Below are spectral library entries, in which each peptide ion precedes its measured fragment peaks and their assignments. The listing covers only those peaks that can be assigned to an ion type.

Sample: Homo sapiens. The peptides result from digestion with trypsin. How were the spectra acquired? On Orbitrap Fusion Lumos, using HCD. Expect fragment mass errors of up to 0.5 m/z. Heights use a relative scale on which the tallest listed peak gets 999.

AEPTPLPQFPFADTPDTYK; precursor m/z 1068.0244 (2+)
mz=1154.6 | height=999 | annotation=y10
mz=1526.7 | height=900 | annotation=y13
mz=1155.5 | height=843 | annotation=y10 isotope
mz=1302.6 | height=372 | annotation=y11 isotope
mz=1301.6 | height=362 | annotation=y11
mz=724.4 | height=336 | annotation=y6
mz=623.4 | height=334 | annotation=y5
mz=763.9 | height=270 | annotation=y13^2
mz=183.2 | height=230 | annotation=b2-18
mz=411.3 | height=207 | annotation=y3
mz=381.3 | height=195 | annotation=b4-18
mz=869.2 | height=178 | annotation=y15^2
mz=1736.8 | height=176 | annotation=y15
mz=725.4 | height=135 | annotation=y6 isotope
mz=624.4 | height=122 | annotation=y5 isotope
mz=910.5 | height=114 | annotation=y8
mz=298.2 | height=112 | annotation=b3
mz=651.6 | height=107 | annotation=y11^2
mz=839.4 | height=105 | annotation=y7
mz=609.4 | height=98 | annotation=b6
mz=310.3 | height=96 | annotation=y2
Confidence in the match: confident

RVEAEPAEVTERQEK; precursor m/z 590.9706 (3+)
mz=585.3 | height=999 | annotation=b5
mz=790.3 | height=443 | annotation=y6
mz=882.4 | height=427 | annotation=b8
mz=753.3 | height=291 | annotation=b7
mz=813.1 | height=276 | annotation=b14^2
mz=586.3 | height=237 | annotation=b5 isotope
mz=594.0 | height=232 | annotation=y10^2
mz=889.4 | height=225 | annotation=y7
mz=883.4 | height=195 | annotation=b8 isotope
mz=1018.5 | height=169 | annotation=y8
mz=445.3 | height=166 | annotation=y7^2
mz=791.4 | height=166 | annotation=y6 isotope
mz=1019.5 | height=130 | annotation=y8 isotope
mz=341.8 | height=117 | annotation=b6^2
mz=754.3 | height=112 | annotation=b7 isotope
mz=689.3 | height=111 | annotation=y5
mz=748.5 | height=107 | annotation=b13^2
mz=890.4 | height=104 | annotation=y7 isotope
mz=456.2 | height=101 | annotation=b4
mz=510.0 | height=97 | annotation=y8^2
mz=147.0 | height=92 | annotation=y1
mz=1089.6 | height=89 | annotation=y9
mz=395.8 | height=79 | annotation=y6^2
mz=280.8 | height=78 | annotation=y4^2
mz=441.9 | height=70 | annotation=b8^2
mz=981.5 | height=66 | annotation=b9
mz=560.4 | height=60 | annotation=y4
mz=773.3 | height=57 | annotation=y6-17
mz=872.4 | height=55 | annotation=y7-17
mz=385.2 | height=54 | annotation=b3
Confidence in the match: confident

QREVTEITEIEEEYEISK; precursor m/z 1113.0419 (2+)
mz=1086.5 | height=999 | annotation=b9
mz=234.1 | height=986 | annotation=y2
mz=794.0 | height=687 | annotation=b13^2
mz=347.2 | height=657 | annotation=y3
mz=1199.7 | height=591 | annotation=b10
mz=1087.4 | height=554 | annotation=b9 isotope
mz=544.1 | height=543 | annotation=b9^2
mz=856.4 | height=449 | annotation=b7
mz=939.9 | height=445 | annotation=b15^2
mz=1328.7 | height=410 | annotation=b11
mz=476.3 | height=408 | annotation=y4
mz=1586.8 | height=407 | annotation=b13
mz=743.3 | height=406 | annotation=b6
mz=1878.8 | height=397 | annotation=b15
mz=1457.7 | height=383 | annotation=b12
mz=639.3 | height=356 | annotation=y5
Confidence in the match: confident

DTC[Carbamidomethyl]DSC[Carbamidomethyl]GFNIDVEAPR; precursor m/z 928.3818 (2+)
mz=1117.5 | height=999 | annotation=y10
mz=686.4 | height=718 | annotation=y6
mz=913.4 | height=645 | annotation=y8
mz=1277.6 | height=560 | annotation=y11
mz=343.2 | height=478 | annotation=y3
mz=272.2 | height=465 | annotation=y2
mz=571.3 | height=449 | annotation=y5
mz=472.2 | height=412 | annotation=y4
mz=1118.6 | height=371 | annotation=y10 isotope
mz=1060.5 | height=328 | annotation=y9
mz=1364.6 | height=319 | annotation=y12
mz=1479.7 | height=264 | annotation=y13
mz=1480.7 | height=219 | annotation=y13 isotope
mz=1278.6 | height=216 | annotation=y11 isotope
mz=914.4 | height=213 | annotation=y8 isotope
mz=799.4 | height=209 | annotation=y7
mz=1365.7 | height=172 | annotation=y12 isotope
mz=359.1 | height=168 | annotation=b3-18
mz=687.4 | height=157 | annotation=y6 isotope
mz=492.2 | height=123 | annotation=b4
mz=175.1 | height=120 | annotation=y1
mz=1061.4 | height=117 | annotation=y9 isotope
mz=377.0 | height=106 | annotation=b3
mz=579.2 | height=104 | annotation=b5
mz=473.1 | height=104 | annotation=y4 isotope
mz=199.1 | height=99 | annotation=b2-18
mz=255.1 | height=94 | annotation=y2-17
mz=919.4 | height=92 | annotation=precursor-18^2
Confidence in the match: confident